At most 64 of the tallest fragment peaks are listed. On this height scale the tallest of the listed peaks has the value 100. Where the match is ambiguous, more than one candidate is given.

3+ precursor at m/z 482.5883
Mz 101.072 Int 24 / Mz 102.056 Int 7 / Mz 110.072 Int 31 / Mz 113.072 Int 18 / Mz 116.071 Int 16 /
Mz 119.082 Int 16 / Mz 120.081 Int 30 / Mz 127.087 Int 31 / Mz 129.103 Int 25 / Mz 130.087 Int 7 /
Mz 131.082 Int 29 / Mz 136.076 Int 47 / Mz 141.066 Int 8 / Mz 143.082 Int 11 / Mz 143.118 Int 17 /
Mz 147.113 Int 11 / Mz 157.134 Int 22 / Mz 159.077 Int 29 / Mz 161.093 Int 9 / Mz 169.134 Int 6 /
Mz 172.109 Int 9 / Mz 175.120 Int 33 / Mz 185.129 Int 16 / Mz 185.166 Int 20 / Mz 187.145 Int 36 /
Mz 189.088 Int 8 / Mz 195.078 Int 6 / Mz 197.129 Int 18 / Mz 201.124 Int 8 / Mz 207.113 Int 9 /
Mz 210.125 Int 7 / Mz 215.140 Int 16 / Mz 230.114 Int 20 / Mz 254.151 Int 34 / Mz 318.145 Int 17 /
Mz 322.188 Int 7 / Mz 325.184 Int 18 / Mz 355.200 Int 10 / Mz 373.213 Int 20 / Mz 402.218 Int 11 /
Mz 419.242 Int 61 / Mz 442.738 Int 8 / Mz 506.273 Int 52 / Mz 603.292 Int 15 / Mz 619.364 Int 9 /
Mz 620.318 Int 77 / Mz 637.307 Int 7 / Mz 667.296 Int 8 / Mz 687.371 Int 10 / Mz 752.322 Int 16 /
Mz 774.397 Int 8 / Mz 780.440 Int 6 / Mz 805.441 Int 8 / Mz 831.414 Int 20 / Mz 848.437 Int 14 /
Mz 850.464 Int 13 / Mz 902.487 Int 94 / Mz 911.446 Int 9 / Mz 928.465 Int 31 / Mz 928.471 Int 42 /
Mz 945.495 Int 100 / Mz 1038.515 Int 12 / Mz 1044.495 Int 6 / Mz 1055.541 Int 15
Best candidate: GTLTQPGK[Carbamyl]NSPFR (prob. 90%)
Theoretical neutral mass: 1444.7423 Da
Error: +0.5 ppm
Backbone bonds with an ion: 9 of 12
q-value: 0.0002
Source protein: Glutamine--tRNA ligase (glnS, A0ABD0BRV9)
Precursor neutral mass: 1444.743 Da
Ions assigned:
mz,ion
175.12,y1
322.19,y2
419.24,y3
210.13,y3++
506.27,y4
620.32,y5
848.44,y7
945.50,y8
159.08,b2
373.21,b4
402.22,y3-NH3
603.29,y5-NH3
774.40,y6-NH3
831.41,y7-NH3
928.47,y8-NH3
1055.54,y9-H2O
141.07,b2-H2O
254.15,b3-H2O
355.20,b4-H2O
131.08,a2
187.15,int TL-CO
197.13,int TL-H2O
215.14,int TL
230.11,int TQ
101.07,immonium Q
120.08,immonium F

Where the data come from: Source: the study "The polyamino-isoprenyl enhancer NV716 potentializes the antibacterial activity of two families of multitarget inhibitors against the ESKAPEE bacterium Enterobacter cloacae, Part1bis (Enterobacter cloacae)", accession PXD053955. Sample organism: Enterobacter cloacae. Conditions of this sample: strain: ATCC 23355; material: cell lysate; extract: streptavidin enrichment of click-labelled proteins. Cleavage enzyme: trypsin. Instrument of acquisition: Q Exactive Plus. Charge deconvolution was applied to those fragments whose charge was readable.